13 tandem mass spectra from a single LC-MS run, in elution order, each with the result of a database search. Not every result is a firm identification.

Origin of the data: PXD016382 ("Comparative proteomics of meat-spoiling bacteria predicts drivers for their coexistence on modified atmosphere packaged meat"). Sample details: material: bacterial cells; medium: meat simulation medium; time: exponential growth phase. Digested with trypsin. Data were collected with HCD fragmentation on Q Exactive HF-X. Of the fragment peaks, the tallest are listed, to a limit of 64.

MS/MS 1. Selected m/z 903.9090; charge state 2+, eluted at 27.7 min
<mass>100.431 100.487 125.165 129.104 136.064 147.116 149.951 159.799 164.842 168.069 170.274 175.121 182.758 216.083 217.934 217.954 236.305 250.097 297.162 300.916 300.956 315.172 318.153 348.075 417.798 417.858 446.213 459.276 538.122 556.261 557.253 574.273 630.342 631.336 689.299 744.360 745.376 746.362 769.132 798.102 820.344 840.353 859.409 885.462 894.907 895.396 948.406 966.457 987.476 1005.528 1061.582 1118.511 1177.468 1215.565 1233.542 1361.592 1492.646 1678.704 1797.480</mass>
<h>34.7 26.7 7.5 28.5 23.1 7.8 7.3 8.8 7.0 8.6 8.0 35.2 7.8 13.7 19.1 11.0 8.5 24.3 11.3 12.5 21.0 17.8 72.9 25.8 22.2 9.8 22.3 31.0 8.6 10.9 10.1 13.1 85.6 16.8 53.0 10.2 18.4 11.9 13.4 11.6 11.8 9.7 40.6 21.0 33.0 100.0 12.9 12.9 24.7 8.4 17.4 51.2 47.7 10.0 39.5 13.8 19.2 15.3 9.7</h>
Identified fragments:
y1 175.121
y4 459.276
y6 630.342
y7 745.376
y8 859.409
y9 987.476
y10 1118.511
y11 1233.542
y12 1361.592
y13 1492.646
y15 1678.704
b3 315.172
b4 446.213
b5 574.273
b6 689.299
b7 820.344
b8 948.406
b10 1177.468
b3-H2O 297.162
b5-H2O 556.261
b5-NH3 557.253
precursor-H2O 2+ 894.907
precursor-NH3 2+ 895.396
Possible peptides:
1. KGEMQDMQNN(deam)GNGQVR [0.98]

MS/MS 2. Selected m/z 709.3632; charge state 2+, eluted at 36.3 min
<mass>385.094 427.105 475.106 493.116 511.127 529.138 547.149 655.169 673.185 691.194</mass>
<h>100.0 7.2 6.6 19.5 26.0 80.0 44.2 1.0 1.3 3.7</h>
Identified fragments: none
Possible peptides: not identified

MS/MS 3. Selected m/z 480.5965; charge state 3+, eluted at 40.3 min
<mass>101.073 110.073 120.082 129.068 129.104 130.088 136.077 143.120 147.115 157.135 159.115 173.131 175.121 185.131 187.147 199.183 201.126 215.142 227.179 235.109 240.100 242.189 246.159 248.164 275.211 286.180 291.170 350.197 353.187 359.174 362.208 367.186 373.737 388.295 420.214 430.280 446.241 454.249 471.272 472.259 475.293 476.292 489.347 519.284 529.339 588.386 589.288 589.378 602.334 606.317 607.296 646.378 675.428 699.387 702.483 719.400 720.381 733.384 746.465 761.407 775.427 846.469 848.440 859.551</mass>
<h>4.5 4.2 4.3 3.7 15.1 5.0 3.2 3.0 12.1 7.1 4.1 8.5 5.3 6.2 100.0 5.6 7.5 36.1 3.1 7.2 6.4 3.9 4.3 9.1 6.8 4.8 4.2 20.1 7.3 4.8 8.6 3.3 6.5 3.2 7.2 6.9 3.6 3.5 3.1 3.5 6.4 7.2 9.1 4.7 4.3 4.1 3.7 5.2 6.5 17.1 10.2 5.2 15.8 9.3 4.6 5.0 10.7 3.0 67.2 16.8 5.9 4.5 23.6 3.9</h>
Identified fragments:
y1 147.115
y2 248.164
y4 420.214
y5 519.284
y6 606.317
y7 719.400
b6 607.296
b7 720.381
y1-H2O 129.104
y1-NH3 130.088
y6-NH3 589.288
Imm-H 110.073
Possible peptides:
1. HPEGSVLISVGDTK isolated at M+1 [0.90]

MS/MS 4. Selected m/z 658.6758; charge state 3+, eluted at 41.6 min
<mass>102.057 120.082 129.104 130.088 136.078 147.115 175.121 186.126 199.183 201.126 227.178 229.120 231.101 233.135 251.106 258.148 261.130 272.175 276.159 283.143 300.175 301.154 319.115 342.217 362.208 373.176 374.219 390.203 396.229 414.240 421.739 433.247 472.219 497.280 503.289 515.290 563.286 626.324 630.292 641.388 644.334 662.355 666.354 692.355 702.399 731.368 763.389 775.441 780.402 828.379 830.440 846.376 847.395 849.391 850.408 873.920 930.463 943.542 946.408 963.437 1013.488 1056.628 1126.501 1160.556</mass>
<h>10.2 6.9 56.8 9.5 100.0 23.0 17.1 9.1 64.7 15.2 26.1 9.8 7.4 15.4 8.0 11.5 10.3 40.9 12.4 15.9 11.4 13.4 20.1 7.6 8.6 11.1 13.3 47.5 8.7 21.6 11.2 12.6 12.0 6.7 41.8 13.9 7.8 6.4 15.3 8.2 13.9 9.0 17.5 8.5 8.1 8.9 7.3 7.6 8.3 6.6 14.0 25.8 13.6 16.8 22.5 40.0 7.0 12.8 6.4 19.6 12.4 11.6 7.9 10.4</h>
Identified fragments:
y1 147.115
y4 362.208
y5 433.247
y7 692.355
y8 763.389
y10 1013.488
y11 1160.556
y17 2+ 873.920
y18 2+ 930.463
b2 227.178
y1-H2O 129.104
y1-NH3 130.088
y2-NH3 201.126
y6-NH3 515.290
y6-NH3 2+ 258.148
a2 199.183
Imm-E 102.057
Imm-F 120.082
Imm-Y 136.078
Possible peptides:
1. LLSAEGNKFYSAC(cam)VAGSAK isolated at M+1 [0.99]
Protein match: isochorismate synthase (RAK27_10685, A0AAW9JWX6)

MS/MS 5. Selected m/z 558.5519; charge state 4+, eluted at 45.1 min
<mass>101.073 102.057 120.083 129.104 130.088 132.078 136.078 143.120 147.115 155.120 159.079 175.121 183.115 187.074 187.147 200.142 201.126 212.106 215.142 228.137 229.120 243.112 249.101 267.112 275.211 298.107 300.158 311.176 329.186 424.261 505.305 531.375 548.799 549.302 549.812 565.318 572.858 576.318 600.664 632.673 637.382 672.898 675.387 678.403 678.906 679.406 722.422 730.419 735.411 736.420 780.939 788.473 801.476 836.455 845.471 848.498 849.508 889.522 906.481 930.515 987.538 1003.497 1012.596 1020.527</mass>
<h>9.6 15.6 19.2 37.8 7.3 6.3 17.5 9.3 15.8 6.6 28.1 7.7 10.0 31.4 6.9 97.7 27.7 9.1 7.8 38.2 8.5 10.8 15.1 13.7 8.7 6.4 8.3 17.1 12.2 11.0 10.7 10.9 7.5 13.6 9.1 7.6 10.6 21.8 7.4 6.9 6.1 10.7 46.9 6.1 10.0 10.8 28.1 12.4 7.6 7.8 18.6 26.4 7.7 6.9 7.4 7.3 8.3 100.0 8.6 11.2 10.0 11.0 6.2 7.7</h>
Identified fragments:
y1 147.115
y2 275.211
y4 505.305
y10 2+ 572.858
y11 2+ 637.382
y12 2+ 672.898
y13 2+ 730.419
y14 2+ 780.939
b2 187.074
b3 300.158
y1-H2O 129.104
y1-NH3 130.088
y15-NH3 2+ 836.455
a2 159.079
Imm-Q 101.073
Imm-E 102.057
Possible peptides:
1. DAINQQTDAEGLKELVTEKK isolated at M+1 [0.80]
2. DAIN(deam)QQTDAEGLKELVTEKK [0.05]
Protein match: Tyrosine--tRNA ligase (tyrS, A0AAW9JQI6)

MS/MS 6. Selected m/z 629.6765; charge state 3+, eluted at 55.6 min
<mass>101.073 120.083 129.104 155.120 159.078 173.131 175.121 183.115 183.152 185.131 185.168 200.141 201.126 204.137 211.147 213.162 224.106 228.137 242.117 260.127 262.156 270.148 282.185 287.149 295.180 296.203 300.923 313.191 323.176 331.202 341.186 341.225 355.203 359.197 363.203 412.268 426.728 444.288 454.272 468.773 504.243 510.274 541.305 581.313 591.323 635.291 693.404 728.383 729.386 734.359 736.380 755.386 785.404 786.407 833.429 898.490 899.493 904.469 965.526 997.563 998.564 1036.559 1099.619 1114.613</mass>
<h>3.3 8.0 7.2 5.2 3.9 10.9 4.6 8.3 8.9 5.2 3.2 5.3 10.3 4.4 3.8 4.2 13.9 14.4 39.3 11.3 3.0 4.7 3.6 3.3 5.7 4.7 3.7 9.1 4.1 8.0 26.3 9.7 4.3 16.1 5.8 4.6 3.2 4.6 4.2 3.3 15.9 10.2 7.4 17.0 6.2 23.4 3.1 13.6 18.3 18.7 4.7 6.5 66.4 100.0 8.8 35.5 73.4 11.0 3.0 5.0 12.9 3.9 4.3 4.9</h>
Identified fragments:
y2 204.137
y6 635.291
y7 734.359
y8 833.429
y9 904.469
y11 1114.613
y1-H2O 129.104
b6-NH3 755.386
b8-NH3 965.526
b9-NH3 1036.559
a1 101.073
Possible peptides:
1. QWDTKLPIAVVMGNEGK isolated at M+1 [0.85]
Protein match: 23S rRNA (Guanosine(2251)-2'-O)-methyltransferase RlmB (rlmB, A0AAW9K8E5)

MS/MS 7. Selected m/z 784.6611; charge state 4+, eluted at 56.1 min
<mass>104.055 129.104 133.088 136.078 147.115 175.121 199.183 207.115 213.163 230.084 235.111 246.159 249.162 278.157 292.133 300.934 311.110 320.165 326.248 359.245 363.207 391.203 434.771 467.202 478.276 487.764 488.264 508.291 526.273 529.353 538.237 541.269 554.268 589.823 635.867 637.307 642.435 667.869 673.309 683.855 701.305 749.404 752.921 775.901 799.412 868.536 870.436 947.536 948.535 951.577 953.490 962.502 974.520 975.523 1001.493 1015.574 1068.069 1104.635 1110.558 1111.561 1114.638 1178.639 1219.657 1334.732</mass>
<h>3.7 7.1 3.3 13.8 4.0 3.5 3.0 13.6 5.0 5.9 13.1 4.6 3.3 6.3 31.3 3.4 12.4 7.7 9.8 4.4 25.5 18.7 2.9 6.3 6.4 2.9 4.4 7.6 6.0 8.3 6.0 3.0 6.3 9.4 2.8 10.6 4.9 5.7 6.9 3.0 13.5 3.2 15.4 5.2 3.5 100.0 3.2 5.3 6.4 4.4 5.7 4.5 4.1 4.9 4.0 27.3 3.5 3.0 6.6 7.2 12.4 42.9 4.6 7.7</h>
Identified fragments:
y1 147.115
y6 799.412
y7 870.436
y8 1001.493
y24 3+ 953.490
b8 962.502
y1-H2O 129.104
y6-H2O 2+ 391.203
a2 249.162
Imm-M 104.055
Imm-Y 136.078
Possible peptides:
1. YIVDREVSLGYQHVYTPIMANVEFYK isolated at M+1 [0.60]

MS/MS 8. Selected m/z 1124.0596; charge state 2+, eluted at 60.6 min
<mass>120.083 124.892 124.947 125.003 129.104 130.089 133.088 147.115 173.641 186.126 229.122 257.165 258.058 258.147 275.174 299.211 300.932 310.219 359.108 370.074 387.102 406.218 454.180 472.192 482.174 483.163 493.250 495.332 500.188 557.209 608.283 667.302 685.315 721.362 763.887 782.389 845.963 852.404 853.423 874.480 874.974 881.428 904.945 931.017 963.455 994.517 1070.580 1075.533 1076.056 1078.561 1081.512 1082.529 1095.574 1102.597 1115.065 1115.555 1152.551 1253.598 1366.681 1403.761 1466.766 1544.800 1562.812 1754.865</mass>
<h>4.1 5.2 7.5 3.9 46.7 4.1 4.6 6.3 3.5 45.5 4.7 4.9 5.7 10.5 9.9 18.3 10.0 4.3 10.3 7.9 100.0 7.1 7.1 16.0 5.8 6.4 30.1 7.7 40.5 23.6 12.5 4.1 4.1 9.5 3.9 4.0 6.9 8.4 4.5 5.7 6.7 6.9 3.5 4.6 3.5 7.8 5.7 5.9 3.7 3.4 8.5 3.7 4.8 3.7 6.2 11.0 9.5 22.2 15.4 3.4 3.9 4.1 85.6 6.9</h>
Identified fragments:
y1 147.115
y2 275.174
y3 406.218
y4 493.250
y5 608.283
y6 721.362
y7 852.404
y9 1081.512
y10 1152.551
y11 1253.598
y12 1366.681
y14 1562.812
y15 2+ 845.963
y17 2+ 931.017
b2 258.058
b3 387.102
b4 500.188
b5 557.209
b8 881.428
b9 994.517
b10 1095.574
b14 2+ 763.887
b16 1754.865
y1-H2O 129.104
y1-NH3 130.089
y2-H2O 257.165
y2-NH3 258.147
y14-H2O 1544.800
b3-NH3 370.074
b4-H2O 482.174
b4-NH3 483.163
b6-H2O 667.302
a3 359.108
a4 472.192
precursor-H2O 2+ 1115.065
precursor-NH3 2+ 1115.555
int GK 186.126
int LD 229.122
int LGK 299.211
int PVI 310.219
Possible peptides:
1. C(cam)N(-nh3)ELGKPVITATQMLDSMQK [0.75]

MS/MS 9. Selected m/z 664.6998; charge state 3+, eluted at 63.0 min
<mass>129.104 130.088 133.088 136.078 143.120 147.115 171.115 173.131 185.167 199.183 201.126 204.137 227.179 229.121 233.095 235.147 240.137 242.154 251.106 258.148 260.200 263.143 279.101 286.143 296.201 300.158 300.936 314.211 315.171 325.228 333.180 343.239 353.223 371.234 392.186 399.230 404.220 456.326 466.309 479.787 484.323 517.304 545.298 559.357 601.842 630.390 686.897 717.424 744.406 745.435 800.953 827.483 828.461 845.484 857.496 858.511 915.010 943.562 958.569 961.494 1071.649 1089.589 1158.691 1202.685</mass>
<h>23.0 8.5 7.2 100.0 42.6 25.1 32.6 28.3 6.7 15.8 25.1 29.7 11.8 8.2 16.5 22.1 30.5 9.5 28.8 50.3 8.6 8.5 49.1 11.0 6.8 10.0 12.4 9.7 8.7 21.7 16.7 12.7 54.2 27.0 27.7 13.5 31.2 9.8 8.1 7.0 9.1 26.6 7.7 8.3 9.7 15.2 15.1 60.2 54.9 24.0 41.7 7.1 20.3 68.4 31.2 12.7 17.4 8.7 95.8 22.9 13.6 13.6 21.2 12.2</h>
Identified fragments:
y1 147.115
y2 260.200
y8 961.494
y9 1089.589
y9 2+ 545.298
y10 1202.685
y10 2+ 601.842
y12 2+ 686.897
y13 2+ 744.406
y14 2+ 800.953
y15 2+ 857.496
y16 2+ 915.010
b2 279.101
b3 392.186
y1-H2O 129.104
y1-NH3 130.088
a2 251.106
int DAV 286.143
int IDA 300.158
int IDAV 399.230
Imm-Y 136.078
Possible peptides:
1. YDIIDAVLKSQQ(deam)EDLIK [0.50]
2. YDIIDAVLKSQ(deam)QEDLIK [0.45]
Protein match: Glycine--tRNA ligase beta subunit (glyS, A0AAW9K0B3)

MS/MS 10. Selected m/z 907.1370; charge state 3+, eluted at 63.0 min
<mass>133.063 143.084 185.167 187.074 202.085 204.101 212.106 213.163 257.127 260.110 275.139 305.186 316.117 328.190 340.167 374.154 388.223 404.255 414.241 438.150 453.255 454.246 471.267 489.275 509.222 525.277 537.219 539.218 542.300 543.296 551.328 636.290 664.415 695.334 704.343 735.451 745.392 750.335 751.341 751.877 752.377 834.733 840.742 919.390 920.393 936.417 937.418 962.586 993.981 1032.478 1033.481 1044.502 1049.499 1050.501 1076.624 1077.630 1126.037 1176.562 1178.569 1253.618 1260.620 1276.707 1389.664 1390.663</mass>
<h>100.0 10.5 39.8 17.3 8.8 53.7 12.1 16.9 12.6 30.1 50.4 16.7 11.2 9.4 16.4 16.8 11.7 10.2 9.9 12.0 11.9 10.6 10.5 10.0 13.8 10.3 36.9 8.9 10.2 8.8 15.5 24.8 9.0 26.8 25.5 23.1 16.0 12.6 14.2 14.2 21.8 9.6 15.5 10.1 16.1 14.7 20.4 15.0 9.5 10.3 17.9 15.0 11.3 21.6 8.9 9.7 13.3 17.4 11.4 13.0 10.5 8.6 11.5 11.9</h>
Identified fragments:
y3 305.186
y4 404.255
y5 551.328
y6 664.415
y7 735.451
y10 962.586
y11 1076.624
y13 1276.707
b2 213.163
b3 328.190
a2 185.167
y11 iso1 1077.630
Possible peptides:
1. LVDEAYNYMKDVAENGGIALFVGTK isolated at M+2 [0.80]
2. LVDEAYN(deam)YMKDVAENGGIALFVGTK isolated at M+1 [0.10]
Protein match: Small ribosomal subunit protein uS2 (rpsB, A0AAW9K438)

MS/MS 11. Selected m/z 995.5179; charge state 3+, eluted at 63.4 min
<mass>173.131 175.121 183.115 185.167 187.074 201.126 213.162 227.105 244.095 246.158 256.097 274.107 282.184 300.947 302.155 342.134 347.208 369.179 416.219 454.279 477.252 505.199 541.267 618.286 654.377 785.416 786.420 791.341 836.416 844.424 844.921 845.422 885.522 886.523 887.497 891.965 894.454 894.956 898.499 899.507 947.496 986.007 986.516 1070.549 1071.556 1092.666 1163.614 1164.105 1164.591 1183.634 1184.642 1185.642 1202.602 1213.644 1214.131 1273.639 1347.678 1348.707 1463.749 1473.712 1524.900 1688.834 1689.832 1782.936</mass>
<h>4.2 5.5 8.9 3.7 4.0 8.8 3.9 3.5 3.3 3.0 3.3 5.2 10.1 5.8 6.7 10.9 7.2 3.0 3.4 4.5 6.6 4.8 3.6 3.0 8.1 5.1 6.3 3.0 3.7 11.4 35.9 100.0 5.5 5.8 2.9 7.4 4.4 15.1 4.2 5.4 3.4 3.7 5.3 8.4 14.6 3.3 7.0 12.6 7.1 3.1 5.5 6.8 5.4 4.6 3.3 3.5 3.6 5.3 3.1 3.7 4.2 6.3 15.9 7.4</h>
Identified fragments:
y4 454.279
y8 887.497
y11 1202.602
y12 1273.639
y14 1473.712
y17 1782.936
y17 2+ 891.965
y23 2+ 1163.614
y29 2+ 1463.749
b2 187.074
b3 274.107
y18-NH3 2+ 947.496
b3-H2O 256.097
b4-H2O 369.179
b6-H2O 541.267
Possible peptides:
1. GESITAVGSSALQPLVEAAGEEFSAQHLGK isolated at M+1 [0.55]
2. GESITAVGSSALQ(deam)PLVEAAGEEFSAQHLGK [0.35]
Protein match: Phosphate-binding protein (RAK27_08875, A0AAW9JTA4)

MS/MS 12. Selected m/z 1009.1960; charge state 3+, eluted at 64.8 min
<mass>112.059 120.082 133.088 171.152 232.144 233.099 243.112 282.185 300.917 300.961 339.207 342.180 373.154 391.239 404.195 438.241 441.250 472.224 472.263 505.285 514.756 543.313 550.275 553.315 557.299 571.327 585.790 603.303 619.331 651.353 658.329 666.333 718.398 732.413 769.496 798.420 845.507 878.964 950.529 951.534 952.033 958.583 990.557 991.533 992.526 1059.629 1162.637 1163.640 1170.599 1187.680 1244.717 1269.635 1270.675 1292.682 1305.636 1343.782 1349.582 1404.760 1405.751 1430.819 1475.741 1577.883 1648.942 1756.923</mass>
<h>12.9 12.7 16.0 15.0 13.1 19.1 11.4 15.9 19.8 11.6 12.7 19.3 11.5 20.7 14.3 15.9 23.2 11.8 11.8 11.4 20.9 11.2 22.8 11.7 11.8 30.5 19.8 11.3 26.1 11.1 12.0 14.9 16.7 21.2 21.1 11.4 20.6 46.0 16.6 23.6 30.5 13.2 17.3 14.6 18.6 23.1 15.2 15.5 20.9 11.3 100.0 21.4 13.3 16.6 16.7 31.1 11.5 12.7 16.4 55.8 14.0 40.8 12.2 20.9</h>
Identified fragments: none
Possible peptides: no confident match

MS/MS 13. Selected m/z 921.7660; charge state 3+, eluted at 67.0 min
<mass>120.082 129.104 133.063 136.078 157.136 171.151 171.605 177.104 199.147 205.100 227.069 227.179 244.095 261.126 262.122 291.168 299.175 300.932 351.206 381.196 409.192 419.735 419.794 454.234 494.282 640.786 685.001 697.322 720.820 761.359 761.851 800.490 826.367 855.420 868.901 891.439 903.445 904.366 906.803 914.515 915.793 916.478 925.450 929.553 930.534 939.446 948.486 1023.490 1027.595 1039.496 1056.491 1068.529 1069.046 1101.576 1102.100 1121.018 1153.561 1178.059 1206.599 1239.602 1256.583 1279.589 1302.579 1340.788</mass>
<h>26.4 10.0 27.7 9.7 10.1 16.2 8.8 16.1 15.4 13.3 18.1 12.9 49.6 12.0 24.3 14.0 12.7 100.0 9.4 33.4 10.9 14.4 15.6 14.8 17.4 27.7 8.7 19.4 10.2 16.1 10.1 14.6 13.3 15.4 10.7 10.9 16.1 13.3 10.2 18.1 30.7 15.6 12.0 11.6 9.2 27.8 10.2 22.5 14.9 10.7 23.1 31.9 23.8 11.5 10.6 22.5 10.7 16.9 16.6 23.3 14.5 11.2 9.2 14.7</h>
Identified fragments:
y3 351.206
y11 1206.599
y21 2+ 1121.018
y24 2+ 1279.589
b2 205.100
b3 262.122
b4 409.192
b20 2+ 1056.491
y1-H2O 129.104
y18-H2O 2+ 939.446
a2 177.104
a4 381.196
Imm-F 120.082
Possible peptides:
1. GFGFIESEDGGDVFVHFSAIQGDGFK isolated at M+1 [0.40]
2. GFGFIESEDGGDVFVHFSAIQ(deam)GDGFK [0.05]